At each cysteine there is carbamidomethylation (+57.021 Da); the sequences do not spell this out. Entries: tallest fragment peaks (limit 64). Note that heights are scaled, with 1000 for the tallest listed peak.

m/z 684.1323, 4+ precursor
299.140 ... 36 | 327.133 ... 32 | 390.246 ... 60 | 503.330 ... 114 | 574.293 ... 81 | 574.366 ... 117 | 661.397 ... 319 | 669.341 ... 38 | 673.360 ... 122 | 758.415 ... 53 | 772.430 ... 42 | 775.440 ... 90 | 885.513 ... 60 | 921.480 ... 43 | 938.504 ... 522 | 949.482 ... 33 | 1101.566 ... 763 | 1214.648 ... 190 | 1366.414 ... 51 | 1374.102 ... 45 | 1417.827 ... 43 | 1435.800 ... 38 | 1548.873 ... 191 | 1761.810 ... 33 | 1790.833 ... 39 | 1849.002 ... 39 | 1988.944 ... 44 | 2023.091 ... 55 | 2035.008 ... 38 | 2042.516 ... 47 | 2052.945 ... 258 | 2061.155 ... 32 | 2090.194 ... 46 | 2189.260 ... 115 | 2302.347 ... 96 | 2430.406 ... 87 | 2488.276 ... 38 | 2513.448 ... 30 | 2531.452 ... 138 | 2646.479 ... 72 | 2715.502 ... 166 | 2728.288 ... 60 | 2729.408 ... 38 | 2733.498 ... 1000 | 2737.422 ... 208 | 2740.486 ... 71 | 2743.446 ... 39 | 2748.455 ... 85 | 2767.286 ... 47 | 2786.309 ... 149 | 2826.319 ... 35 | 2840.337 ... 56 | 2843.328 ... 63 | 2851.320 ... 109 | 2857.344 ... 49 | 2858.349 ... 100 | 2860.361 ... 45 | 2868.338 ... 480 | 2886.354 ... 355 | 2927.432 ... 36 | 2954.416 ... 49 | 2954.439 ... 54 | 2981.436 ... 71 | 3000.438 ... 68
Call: SDTQLVVRQASLHVWKIVVSNTPR
Confidence in the match: 99%
Could also be: none in contention
PTMs: none; Monoisotopic mass: 2732.5086 Da; Mass error: -3.1 ppm; Explained intensity: 25%; Bond coverage: 10 of 23; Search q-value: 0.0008; Residues whose order the peaks leave open: V7-K16, S20-R24
Fragment assignments:
2733.50 → precursor
2531.45 → y22
673.36 → y6
2189.26 → y19
2302.35 → y20
2430.41 → y21
574.29 → y5
2646.48 → y23
885.51 → y8
2090.19 → y18
772.43 → y7
1849.00 → b16
2061.16 → b18
2513.45 → y22-H2O

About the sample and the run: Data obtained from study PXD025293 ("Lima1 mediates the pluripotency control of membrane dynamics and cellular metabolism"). The sample is from Mus musculus. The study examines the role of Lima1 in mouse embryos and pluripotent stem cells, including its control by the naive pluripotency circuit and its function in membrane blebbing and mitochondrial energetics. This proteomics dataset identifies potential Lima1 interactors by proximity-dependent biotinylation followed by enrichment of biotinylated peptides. Sample details: treatment: proximity-dependent biotinylation of Lima1 interactors; extract: anti-biotin antibody enrichment of biotinylated peptides. The digest was prepared with trypsin. Instrument of acquisition: timsTOF Pro. Note that fragments of known charge are reported as if singly charged.